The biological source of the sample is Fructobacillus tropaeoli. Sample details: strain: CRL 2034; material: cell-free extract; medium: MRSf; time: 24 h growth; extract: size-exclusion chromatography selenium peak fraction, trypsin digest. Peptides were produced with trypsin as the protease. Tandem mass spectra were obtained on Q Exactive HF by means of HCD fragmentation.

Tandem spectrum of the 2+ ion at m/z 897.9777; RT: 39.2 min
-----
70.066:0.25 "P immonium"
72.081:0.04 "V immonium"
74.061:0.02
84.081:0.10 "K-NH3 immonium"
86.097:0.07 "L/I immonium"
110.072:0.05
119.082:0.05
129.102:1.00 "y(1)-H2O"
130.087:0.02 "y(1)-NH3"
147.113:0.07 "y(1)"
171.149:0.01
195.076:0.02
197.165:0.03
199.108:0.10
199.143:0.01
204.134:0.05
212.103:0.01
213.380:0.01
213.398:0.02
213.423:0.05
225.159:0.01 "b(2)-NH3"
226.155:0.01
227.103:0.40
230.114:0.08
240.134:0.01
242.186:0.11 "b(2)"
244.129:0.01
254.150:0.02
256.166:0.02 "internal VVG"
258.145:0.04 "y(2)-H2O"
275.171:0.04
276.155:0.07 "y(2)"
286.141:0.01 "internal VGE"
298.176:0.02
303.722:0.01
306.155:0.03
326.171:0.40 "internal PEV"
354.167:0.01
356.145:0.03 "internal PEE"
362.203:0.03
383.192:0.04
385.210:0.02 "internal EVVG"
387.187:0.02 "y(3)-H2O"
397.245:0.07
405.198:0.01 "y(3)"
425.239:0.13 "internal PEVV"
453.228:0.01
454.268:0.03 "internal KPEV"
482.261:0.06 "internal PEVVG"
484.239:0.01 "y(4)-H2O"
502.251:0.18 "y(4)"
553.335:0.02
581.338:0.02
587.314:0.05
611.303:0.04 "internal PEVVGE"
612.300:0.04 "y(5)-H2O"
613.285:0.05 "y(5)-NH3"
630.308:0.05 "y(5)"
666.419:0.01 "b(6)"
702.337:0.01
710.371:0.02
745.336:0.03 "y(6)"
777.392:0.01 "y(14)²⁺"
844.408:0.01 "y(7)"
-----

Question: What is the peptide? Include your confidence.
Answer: IKPEVVGEVVDQPEEK
Match probability: 0.99

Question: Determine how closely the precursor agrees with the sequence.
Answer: The expected m/z is 897.9778, making the error -0.1 ppm.